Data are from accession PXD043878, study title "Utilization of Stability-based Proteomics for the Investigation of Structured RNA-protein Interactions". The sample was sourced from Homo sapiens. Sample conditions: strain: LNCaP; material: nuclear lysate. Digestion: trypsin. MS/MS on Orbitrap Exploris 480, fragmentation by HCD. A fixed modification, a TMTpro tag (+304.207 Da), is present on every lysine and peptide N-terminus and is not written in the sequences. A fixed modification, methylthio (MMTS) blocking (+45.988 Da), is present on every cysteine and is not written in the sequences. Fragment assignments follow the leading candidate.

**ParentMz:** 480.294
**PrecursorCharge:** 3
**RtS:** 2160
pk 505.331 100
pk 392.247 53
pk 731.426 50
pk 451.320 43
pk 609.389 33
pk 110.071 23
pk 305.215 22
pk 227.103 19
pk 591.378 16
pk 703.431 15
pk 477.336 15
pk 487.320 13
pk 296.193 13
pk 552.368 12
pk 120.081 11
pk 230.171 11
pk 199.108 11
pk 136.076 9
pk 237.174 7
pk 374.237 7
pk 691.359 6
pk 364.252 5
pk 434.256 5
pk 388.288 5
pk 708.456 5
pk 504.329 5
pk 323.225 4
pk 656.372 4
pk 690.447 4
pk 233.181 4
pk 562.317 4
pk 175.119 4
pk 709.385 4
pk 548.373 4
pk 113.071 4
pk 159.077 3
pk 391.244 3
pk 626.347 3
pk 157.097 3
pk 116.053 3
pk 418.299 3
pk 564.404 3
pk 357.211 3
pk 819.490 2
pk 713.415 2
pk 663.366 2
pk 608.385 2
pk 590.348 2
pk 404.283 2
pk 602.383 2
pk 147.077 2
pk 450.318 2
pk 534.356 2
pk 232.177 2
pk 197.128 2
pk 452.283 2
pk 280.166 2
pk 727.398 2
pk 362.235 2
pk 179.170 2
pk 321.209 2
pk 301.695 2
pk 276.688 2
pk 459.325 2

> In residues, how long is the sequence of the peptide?
8 residues long.

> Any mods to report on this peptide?
No, there is none to report.

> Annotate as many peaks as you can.
157.10: int(VG) | 159.08: int(GT) | 199.11: int(PE-CO) | 227.10: int(PE) | 276.69: y2++ | 296.19: y3-H2O++ | 305.22: tag ion | 364.25: a1 | 392.25: b1 | 451.32: y1 | 477.34: a2 | 487.32: b2-H2O | 505.33: b2 | 534.36: y2-H2O | 552.37: y2 | 591.38: y3-H2O | 602.38: b3 | 609.39: y3 | 690.45: y4-H2O | 703.43: a4 | 708.46: y4 | 713.42: b4-H2O | 731.43: b4 | 819.49: y5-H2O

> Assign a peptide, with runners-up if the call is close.
SLPEVGTK
Confidence: near certain

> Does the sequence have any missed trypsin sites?
None present.

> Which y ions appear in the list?
y1, y2, y3 and y4.

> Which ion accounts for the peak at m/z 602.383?
That's b3 at m/z 602.383, in other words the first 3 residues (SLP), charge 1+.

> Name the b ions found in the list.
b1, b2, b3 and b4.